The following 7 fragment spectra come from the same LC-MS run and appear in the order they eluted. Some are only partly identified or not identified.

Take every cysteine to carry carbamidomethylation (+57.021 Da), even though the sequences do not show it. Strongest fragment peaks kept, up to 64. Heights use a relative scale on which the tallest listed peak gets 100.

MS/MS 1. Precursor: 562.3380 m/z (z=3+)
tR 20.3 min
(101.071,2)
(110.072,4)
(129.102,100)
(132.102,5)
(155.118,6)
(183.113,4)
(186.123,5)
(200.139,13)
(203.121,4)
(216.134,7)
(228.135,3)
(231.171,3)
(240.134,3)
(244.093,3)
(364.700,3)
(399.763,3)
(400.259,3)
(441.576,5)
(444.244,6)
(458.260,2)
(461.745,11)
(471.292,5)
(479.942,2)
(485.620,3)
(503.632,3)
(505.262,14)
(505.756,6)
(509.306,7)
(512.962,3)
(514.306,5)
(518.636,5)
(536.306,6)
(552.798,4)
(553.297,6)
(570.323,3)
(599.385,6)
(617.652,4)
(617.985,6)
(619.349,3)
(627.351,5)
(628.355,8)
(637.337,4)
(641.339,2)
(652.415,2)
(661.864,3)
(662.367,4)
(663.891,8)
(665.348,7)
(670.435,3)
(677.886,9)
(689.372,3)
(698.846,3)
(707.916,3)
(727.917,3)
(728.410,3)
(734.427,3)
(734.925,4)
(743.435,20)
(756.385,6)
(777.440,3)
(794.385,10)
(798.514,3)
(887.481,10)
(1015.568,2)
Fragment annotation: 101.071 = Imm-Q | 132.102 = y1 | 183.113 = b2-17 | 200.139 = b2 | 231.171 = y2 | 399.763 = b8^2+ | 444.244 = y8^2+ | 652.415 = b7-18 | 663.891 = b13^2+ | 689.372 = y6 | 707.916 = y13^2+ | 727.917 = b14^2+ | 734.427 = y14-18^2+ | 734.925 = y14-17^2+ | 743.435 = y14^2+ | 798.514 = b8 | 887.481 = y8 | 1015.568 = y9
Best match: AKATGKLKPTSKDQVL [0.99]
Modified residues: none; Chemical formula: C74H133N21O23; Error: +2.3 ppm; Cleavages seen: 8 of 15; Order taken from the database: A1-K2, T4-L7, P9-T10, S11-D13

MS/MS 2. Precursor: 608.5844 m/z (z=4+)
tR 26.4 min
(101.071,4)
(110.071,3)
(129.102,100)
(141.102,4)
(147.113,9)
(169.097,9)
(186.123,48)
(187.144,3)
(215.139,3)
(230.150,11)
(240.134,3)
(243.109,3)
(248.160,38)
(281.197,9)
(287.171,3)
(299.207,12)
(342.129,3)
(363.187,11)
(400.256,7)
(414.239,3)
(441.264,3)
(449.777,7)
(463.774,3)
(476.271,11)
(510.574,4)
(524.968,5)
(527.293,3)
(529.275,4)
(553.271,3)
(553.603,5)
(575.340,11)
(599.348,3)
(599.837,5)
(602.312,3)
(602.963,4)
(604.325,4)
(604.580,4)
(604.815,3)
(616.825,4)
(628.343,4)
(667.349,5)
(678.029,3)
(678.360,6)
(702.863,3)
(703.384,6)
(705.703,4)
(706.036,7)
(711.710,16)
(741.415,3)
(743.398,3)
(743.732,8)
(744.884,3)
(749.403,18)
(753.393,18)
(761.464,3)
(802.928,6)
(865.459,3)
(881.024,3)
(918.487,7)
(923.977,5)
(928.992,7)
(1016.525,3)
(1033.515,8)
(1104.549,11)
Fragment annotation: 101.071 = Imm-Q | 129.102 = y1-18 | 141.102 = b3-18^2+ | 147.113 = y1 | 169.097 = b2-17 | 186.123 = b2 | 187.144 = int(IT-28) | 215.139 = int(IT) | 230.150 = y2-18 | 243.109 = int(NQ) | 248.160 = y2 | 281.197 = b3-18 | 287.171 = int(TGK) | 299.207 = b3 | 363.187 = y3 | 400.256 = b4 | 414.239 = b8^2+ | 463.774 = b9^2+ | 476.271 = y4 | 575.340 = y5 | 604.325 = precursor-17^4+ | 604.580 = precursor-17^4+ isotope | 616.825 = y12^2+ | 667.349 = y13^2+ | 678.029 = y20^3+ | 678.360 = y20^3+ isotope | 702.863 = y14^2+ | 711.710 = y21^3+ | 744.884 = y15-17^2+ | 749.403 = y22^3+ | 753.393 = y15^2+ | 802.928 = y16^2+ | 918.487 = y9 | 923.977 = y18^2+ | 928.992 = b19^2+ | 1033.515 = y10 | 1104.549 = y11
Best match: GKITGKNQVTATKADGGTQVIDTK [0.99]
Modified residues: none; Chemical formula: C102H179N31O37; Error: +0.3 ppm; Cleavages seen: 17 of 23; Order taken from the database: G1-K2, G5-K6, N7-Q8, G16-Q19

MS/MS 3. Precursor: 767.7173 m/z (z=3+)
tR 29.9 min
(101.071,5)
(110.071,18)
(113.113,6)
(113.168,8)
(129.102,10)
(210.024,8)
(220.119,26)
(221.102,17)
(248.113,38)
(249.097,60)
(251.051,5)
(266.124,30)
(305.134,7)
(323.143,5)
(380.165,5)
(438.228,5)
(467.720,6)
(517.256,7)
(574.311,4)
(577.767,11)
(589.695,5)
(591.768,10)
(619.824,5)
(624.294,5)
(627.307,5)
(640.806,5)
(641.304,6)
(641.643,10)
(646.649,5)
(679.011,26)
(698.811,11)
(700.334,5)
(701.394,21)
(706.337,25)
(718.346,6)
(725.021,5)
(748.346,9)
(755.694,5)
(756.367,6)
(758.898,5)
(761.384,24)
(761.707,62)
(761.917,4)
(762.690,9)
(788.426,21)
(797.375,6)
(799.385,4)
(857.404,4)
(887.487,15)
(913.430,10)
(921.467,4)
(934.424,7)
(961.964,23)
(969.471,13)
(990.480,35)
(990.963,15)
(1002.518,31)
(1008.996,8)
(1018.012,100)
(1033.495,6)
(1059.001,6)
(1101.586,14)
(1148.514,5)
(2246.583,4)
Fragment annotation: 101.071 = a1 | 110.071 = Imm-H | 248.113 = b2-18 | 249.097 = b2-17 | 266.124 = b2 | 323.143 = int(GQH) | 467.720 = b9^2+ | 591.768 = b11-17^2+ | 619.824 = y11^2+ | 640.806 = b12-18^2+ | 641.304 = b12-17^2+ | 679.011 = y19^3+ | 698.811 = b13-17^2+ | 701.394 = y6 | 748.346 = b14-17^2+ | 761.384 = precursor-18^3+ | 761.707 = precursor-17^3+ | 788.426 = y7 | 799.385 = y15^2+ | 887.487 = y8 | 934.424 = b9 | 969.471 = y18^2+ | 1002.518 = y9 | 1008.996 = y19-18^2+ | 1018.012 = y19^2+ | 1101.586 = y10
Best match: QHPPKDSSGQHVDVSPTSQRL picked at isotope +1 [0.99]
Modified residues: none; Chemical formula: C96H154N32O34; Cleavages seen: 10 of 20; Order taken from the database: Q1-H2, P4-D6, S7-G9, P16-L21

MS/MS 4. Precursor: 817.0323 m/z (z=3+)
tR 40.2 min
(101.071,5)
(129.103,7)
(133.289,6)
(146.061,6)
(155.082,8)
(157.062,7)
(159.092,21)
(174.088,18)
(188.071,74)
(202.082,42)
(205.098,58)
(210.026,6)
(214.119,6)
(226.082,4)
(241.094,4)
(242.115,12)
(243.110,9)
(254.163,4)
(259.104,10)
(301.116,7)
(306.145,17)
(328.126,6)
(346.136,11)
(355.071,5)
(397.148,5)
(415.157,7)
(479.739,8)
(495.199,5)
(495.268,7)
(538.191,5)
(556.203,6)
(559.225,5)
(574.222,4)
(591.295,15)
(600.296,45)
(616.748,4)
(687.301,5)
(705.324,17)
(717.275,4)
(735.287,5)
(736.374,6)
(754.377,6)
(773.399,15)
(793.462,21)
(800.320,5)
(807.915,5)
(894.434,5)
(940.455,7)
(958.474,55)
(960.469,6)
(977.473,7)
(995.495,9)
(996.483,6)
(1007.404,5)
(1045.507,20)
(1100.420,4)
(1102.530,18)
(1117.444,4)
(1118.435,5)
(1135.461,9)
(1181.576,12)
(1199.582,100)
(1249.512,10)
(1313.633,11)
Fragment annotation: 101.071 = Imm-Q | 155.082 = int(PG) | 159.092 = Imm-W | 174.088 = a2 | 202.082 = b2 | 205.098 = y1 | 241.094 = b3-18 | 242.115 = int(PGS) | 243.110 = int(NQ) | 254.163 = int(PR) | 259.104 = b3 | 306.145 = y2 | 328.126 = b4-18 | 346.136 = b4 | 415.157 = b5-18 | 479.739 = y9^2+ | 495.268 = int(PGSPR) | 591.295 = y12-18^2+ | 600.296 = y12^2+ | 705.324 = y7 | 717.275 = b9-18 | 735.287 = b9 | 958.474 = y9 | 1007.404 = b12 | 1045.507 = y10 | 1102.530 = y11 | 1117.444 = b13-18 | 1118.435 = b13-17 | 1135.461 = b13 | 1181.576 = y12-18 | 1199.582 = y12 | 1249.512 = b14 | 1313.633 = y13
Best match: NSGSSGTGSTGNQNPGSPRPGSTGTW picked at isotope +1 [0.99]
Modified residues: none; Chemical formula: C97H150N34O41; Cleavages seen: 13 of 25; Order taken from the database: N1-S2, S5-S9, T10-N12, P18-R19, P20-G24

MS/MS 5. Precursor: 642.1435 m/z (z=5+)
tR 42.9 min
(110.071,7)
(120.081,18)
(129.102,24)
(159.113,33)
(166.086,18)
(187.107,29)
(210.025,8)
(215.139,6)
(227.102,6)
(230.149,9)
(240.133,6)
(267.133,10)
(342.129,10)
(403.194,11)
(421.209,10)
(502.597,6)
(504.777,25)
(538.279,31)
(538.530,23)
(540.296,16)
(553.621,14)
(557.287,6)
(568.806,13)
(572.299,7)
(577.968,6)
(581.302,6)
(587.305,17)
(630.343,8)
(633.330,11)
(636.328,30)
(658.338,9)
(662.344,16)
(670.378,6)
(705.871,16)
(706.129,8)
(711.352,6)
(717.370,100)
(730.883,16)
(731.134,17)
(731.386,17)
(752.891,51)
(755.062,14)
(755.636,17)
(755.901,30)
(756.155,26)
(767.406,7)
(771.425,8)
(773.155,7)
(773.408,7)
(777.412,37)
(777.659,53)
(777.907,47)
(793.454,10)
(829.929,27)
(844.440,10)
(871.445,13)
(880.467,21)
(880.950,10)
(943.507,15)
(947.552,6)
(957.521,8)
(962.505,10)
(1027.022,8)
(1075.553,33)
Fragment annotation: 120.081 = Imm-F | 159.113 = a2 | 166.086 = y1 | 187.107 = b2 | 342.129 = int(PED) | 568.806 = b11-17^2+ | 633.330 = b12-17^2+ | 717.370 = y17^3+ | 755.062 = y18^3+ | 943.507 = b9 | 962.505 = y15^2+ | 1027.022 = y16^2+ | 1075.553 = y17^2+
Best match: VSVTKEGLELPEDEEEKKKQEEKKTKF picked at isotope +1 [0.60]

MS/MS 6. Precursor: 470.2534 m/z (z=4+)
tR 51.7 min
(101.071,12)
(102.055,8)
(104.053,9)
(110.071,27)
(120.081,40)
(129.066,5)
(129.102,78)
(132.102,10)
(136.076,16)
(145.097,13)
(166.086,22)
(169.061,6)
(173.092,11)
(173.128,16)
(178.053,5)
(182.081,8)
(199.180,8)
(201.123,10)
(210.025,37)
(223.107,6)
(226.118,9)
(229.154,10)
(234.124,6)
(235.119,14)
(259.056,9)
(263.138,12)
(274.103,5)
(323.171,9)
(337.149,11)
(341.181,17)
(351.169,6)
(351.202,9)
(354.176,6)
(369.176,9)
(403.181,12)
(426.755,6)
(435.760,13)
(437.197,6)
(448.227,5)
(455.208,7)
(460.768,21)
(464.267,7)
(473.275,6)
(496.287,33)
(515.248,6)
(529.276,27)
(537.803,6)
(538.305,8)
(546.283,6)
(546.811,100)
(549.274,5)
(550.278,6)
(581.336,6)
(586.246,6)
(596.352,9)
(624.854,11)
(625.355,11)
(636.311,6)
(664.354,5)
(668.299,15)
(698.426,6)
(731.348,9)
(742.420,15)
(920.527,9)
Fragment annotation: 101.071 = Imm-Q | 102.055 = a1 | 120.081 = Imm-F | 166.086 = y1 | 169.061 = b2-18 | 223.107 = y2 | 274.103 = b3 | 351.202 = y3 | 369.176 = b4-18 | 460.768 = y8^2+ | 496.287 = y9^2+ | 515.248 = b5 | 537.803 = y10-18^2+ | 538.305 = y10-18^2+ isotope | 546.811 = y10^2+ | 624.854 = y12^2+ | 625.355 = y12^2+ isotope | 668.299 = b7-18 | 920.527 = y8
Best match: EGSLQNGVTAADRVKKGF picked at isotope +1 [0.99]
Modified residues: none; Chemical formula: C80H133N25O27; Cleavages seen: 9 of 17; Order taken from the database: E1-S3, L4-Q5, G7-V8, A11-K15

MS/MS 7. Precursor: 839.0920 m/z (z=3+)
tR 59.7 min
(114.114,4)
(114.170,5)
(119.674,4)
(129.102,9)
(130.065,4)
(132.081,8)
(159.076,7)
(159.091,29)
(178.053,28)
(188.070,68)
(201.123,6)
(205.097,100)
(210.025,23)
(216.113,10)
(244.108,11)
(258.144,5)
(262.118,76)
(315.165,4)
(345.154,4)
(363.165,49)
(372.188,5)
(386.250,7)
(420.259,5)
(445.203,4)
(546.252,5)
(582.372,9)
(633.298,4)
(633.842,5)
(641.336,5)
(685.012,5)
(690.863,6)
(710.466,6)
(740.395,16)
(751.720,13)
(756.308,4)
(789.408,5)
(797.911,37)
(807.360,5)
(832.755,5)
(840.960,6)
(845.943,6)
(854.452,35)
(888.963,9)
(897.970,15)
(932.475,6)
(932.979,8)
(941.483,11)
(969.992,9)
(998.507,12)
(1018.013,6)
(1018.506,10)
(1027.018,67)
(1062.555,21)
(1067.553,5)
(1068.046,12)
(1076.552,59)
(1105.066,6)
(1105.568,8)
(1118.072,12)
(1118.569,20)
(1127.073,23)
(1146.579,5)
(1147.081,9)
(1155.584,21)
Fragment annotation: 159.076 = int(TG) | 159.091 = Imm-W | 201.123 = int(IS) | 205.097 = y1 | 244.108 = y2-18 | 258.144 = int(KE) | 262.118 = y2 | 315.165 = int(GGVT) | 345.154 = y3-18 | 363.165 = y3 | 386.250 = b3 | 420.259 = b7^2+ | 582.372 = b5 | 633.298 = y7 | 633.842 = b11^2+ | 690.863 = b12^2+ | 710.466 = b6 | 740.395 = b13^2+ | 797.911 = b14^2+ | 807.360 = y9 | 832.755 = precursor-18^3+ | 845.943 = b15-17^2+ | 854.452 = b15^2+ | 888.963 = b16-18^2+ | 897.970 = b16^2+ | 932.475 = b17-18^2+ | 932.979 = b17-17^2+ | 941.483 = b17^2+ | 969.992 = b18^2+ | 998.507 = b19^2+ | 1018.013 = b20-18^2+ | 1018.506 = b20-17^2+ | 1027.018 = b20^2+ | 1067.553 = b21-18^2+ | 1068.046 = b21-17^2+ | 1076.552 = b21^2+ | 1118.072 = b22-18^2+ | 1118.569 = b22-17^2+ | 1127.073 = b22^2+ | 1146.579 = b23-18^2+ | 1147.081 = b23-17^2+ | 1155.584 = b23^2+
Best match: RKTPVKEPNSENVDISSGGGVTGW picked at isotope +1 [0.99]
Modified residues: none; Chemical formula: C107H172N32O38; Cleavages seen: 17 of 23; Order taken from the database: R1-T3, P4-V5, P8-E11

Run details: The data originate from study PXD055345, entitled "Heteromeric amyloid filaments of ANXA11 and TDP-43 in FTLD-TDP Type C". The sample is from Homo sapiens. Experimental condition: material: prefrontal cortex, sarkosyl-insoluble filament extract; clinical group: FTLD-TDP type C; extract: sarkosyl-insoluble, chymotrypsin digest; fraction: 3. The peptides result from digestion with chymotrypsin. Peptides were fragmented with HCD and the spectra were recorded on Q Exactive Plus.